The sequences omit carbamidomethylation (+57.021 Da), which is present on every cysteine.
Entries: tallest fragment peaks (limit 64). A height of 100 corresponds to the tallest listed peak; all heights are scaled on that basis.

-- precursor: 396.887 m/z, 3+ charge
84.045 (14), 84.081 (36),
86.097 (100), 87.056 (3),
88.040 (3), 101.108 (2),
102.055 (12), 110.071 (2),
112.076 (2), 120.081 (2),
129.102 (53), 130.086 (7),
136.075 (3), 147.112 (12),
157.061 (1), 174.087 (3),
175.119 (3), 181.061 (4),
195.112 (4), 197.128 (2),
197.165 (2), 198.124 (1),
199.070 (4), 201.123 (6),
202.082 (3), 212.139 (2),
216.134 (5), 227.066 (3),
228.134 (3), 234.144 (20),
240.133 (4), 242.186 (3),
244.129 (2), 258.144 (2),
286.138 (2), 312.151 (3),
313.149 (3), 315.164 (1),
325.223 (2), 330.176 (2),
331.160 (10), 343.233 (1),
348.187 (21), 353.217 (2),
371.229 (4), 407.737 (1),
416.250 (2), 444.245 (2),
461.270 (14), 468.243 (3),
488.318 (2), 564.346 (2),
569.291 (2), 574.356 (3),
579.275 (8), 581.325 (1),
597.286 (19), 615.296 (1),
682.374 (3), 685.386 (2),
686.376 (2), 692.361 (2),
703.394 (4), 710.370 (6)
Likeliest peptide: EDIKELLNSK
Est. probability: 99%
Chemical formula: C51H89N13O19 | Explained intensity: 85% | Bond coverage: 7 of 9 | Precursor neutral mass: 1187.639 Da | Stretches of unproven order: E1-I3
Annotated peaks: 84.045 -> imm(E-18), 84.081 -> imm(K-17), 86.097 -> imm(L/I), 87.056 -> imm(N), 88.040 -> imm(D), 101.108 -> imm(K), 102.055 -> a1, 129.102 -> y1-18, 130.086 -> y1-17, 147.112 -> y1, 174.087 -> int. NS-28, 202.082 -> int. NS, 216.134 -> y2-18, 227.066 -> b2-18, 228.134 -> int. LN, 234.144 -> y2, 240.133 -> int. KE-18, 242.186 -> int. IK, 258.144 -> int. KE, 315.164 -> int. LNS, 330.176 -> y3-18, 331.160 -> y3-17, 348.187 -> y3, 353.217 -> int. IKE-18, 371.229 -> int. IKE, 407.737 -> y7-17^2, 416.250 -> y7^2, 444.245 -> y4-17, 461.270 -> y4, 468.243 -> b4-18, 574.356 -> y5, 597.286 -> b5-18, 615.296 -> b5, 685.386 -> y6-18, 686.376 -> y6-17, 703.394 -> y6, 710.370 -> b6-18

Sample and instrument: Species of origin: Glycine max. Experimental condition: material: leaf; setting: growth chamber, vermiculite; time: 28 days after planting. Peptides were produced with trypsin as the protease. The experiment used Q Exactive HF as its mass spectrometer.